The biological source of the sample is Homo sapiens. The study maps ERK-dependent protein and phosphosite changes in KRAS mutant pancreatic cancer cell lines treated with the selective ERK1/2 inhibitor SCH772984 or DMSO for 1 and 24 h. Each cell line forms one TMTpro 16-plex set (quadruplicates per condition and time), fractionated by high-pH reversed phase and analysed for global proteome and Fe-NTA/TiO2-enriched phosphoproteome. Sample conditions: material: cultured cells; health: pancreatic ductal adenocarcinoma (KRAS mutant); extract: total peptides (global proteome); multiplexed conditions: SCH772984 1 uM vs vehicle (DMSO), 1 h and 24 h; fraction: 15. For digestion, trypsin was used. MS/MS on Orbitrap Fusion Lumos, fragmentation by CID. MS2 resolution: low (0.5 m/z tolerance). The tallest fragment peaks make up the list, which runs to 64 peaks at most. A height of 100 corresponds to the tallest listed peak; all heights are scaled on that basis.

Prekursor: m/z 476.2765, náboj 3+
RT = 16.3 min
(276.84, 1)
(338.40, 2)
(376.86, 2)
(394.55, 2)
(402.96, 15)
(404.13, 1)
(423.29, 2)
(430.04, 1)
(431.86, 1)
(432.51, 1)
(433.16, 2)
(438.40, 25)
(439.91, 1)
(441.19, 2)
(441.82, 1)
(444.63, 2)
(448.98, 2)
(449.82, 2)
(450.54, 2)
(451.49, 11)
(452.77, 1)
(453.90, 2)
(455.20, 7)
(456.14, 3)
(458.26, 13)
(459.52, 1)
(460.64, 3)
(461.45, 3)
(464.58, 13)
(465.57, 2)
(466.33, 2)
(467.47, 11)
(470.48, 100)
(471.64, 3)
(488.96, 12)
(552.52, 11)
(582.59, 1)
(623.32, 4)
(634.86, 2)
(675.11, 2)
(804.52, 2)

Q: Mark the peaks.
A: {"451.49": "y1 +K[TMTpro]", "552.52": "y2 +T", "623.32": "y3 +A", "376.86": "y4²⁺ +E", "402.96": "b4²⁺", "438.40": "b5²⁺ +A", "488.96": "b6²⁺ or y6-H2O²⁺", "470.48": "parent-H2O³⁺"}

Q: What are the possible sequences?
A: [TMTpro]-QNQEATK[TMTpro]
Conf.: 0.99